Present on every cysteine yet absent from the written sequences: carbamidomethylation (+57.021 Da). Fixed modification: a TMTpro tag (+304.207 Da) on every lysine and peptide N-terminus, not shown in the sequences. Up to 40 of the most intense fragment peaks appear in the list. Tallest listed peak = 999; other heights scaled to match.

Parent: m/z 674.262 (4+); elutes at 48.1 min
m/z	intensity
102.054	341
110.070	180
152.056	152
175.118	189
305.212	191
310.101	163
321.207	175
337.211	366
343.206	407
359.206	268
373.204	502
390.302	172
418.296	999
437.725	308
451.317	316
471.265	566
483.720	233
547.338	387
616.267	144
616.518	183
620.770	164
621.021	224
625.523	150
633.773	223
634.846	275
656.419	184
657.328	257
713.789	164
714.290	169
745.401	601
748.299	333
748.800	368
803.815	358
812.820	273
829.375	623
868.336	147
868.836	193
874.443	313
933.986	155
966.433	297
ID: IET(ph)DEES(ph)CDNAHGDADQPAR [98%]
Theoretical neutral mass: 2693.0274 Da
Cleavages seen: 10 of 19
Fragment annotation:
102.054	341	E immonium
110.070	180	H immonium
152.056	152	n/a
175.118	189	y1
305.212	191	cleaved tag
310.101	163	n/a
321.207	175	n/a
337.211	366	n/a
343.206	407	y3
359.206	268	n/a
373.204	502	n/a
390.302	172	a1
418.296	999	b1
437.725	308	n/a
451.317	316	n/a
471.265	566	y4
483.720	233	y9 2+
547.338	387	b2
616.267	144	n/a
616.518	183	n/a
620.770	164	n/a
621.021	224	n/a
625.523	150	n/a
633.773	223	y12 2+
634.846	275	n/a
656.419	184	n/a
657.328	257	y6
713.789	164	y13 2+
714.290	169	y13 2+ isotope
745.401	601	b4-H3PO4
748.299	333	y14-H3PO4 2+
748.800	368	y14-H3PO4 2+ isotope
803.815	358	n/a
812.820	273	y15-H3PO4 2+
829.375	623	y8
868.336	147	n/a
868.836	193	n/a
874.443	313	b5-H3PO4
933.986	155	n/a
966.433	297	y9

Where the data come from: Experimental condition: fraction: 1. Digestion protease: trypsin. Fragmentation by HCD.